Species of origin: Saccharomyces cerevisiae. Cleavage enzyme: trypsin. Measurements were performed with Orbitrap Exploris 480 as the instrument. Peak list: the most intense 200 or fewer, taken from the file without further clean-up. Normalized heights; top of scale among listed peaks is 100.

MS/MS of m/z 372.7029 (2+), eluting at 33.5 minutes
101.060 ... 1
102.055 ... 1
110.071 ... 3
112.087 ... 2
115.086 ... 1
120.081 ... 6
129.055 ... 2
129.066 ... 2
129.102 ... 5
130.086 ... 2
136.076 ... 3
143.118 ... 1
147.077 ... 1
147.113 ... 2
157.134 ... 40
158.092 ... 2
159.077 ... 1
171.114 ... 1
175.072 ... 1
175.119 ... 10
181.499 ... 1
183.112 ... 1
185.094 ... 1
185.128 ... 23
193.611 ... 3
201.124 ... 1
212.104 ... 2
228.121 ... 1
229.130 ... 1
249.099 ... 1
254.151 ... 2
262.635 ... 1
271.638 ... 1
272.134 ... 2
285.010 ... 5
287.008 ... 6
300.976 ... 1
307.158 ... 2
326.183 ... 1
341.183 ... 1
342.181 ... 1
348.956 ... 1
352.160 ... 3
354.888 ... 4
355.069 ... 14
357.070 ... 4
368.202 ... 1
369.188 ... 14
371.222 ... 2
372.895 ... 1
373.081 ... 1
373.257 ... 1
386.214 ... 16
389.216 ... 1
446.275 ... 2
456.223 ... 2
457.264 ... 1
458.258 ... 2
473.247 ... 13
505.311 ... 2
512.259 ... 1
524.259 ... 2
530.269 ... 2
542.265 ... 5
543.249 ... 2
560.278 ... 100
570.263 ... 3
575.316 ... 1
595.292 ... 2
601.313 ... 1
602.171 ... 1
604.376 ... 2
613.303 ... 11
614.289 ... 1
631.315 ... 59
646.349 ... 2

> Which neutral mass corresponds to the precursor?
743.391 Da, i.e. (m/z − 1.00728) × 2.

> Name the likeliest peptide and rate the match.
LASSPNR, probability 99%

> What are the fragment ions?
175.119 [y(1)], 386.214 [y(3)], 473.247 [y(4)], 560.278 [y(5)], 631.315 [y(6)], 185.128 [b(2)], 158.092 [y(1)-NH3], 272.134 [y(2)-NH3], 368.202 [y(3)-H2O], 369.188 [y(3)-NH3], 456.223 [y(4)-NH3], 228.121 [y(4)-H2O++], 542.265 [y(5)-H2O], 543.249 [y(5)-NH3], 271.638 [y(5)-H2O++], 613.303 [y(6)-H2O], 614.289 [y(6)-NH3], 307.158 [y(6)-H2O++], 254.151 [b(3)-H2O], 341.183 [b(4)-H2O], 157.134 [a(2)], 147.077 [internal SS-CO], 159.077 [internal AS], 175.072 [internal SS], 212.104 [internal PN], 112.087 [Imm-R-NH3]

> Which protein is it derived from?
Prohibitin-2 (PHB2, P50085), residues 281 to 287.

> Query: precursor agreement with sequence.
Error -1.8 ppm vs. calculated m/z 372.7036.

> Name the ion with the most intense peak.
m/z 560.278 represents y(5), namely the last 5 residues (SSPNR), charge 1+.